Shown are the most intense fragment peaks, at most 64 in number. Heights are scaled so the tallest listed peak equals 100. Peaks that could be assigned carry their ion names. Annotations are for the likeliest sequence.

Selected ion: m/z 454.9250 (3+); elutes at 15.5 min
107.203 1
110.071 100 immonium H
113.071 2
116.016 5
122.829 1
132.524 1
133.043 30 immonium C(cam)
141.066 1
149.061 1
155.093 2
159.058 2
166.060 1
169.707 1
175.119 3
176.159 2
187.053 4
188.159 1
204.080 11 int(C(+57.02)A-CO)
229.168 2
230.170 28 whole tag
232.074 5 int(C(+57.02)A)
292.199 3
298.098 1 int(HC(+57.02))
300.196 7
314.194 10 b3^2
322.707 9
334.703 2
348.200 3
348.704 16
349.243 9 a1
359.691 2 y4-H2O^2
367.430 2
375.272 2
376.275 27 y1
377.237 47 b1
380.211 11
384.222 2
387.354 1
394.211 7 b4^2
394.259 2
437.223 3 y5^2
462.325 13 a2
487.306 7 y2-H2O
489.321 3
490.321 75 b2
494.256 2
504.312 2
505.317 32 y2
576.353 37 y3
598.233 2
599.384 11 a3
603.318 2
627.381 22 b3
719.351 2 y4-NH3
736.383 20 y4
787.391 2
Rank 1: (+229.16)-FLHC(+57.02)AEK(+229.16) (prob. 99%)
PTMs: a TMT 6/10/11-plex tag on the N-terminus, carbamidomethylation on C4 and a TMT 6/10/11-plex tag on K7
Elemental formula: C56[13C]8H101N13[15N]2O15S
Theoretical neutral mass: 1361.7531 Da
Error: +0.0 ppm
Share of listed intensity explained: 83%
Backbone bonds with an ion: 6 of 6
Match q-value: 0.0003
Precursor neutral mass: 1361.753 Da

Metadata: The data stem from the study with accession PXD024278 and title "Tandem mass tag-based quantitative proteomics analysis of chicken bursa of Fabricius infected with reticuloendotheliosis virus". The sample was obtained from Gallus gallus. The sample: strain: specific-pathogen-free chicken; material: bursa of Fabricius; fraction: 5. Enzymatic digestion was performed using trypsin. Spectra from Q Exactive Plus, fragmentation method HCD.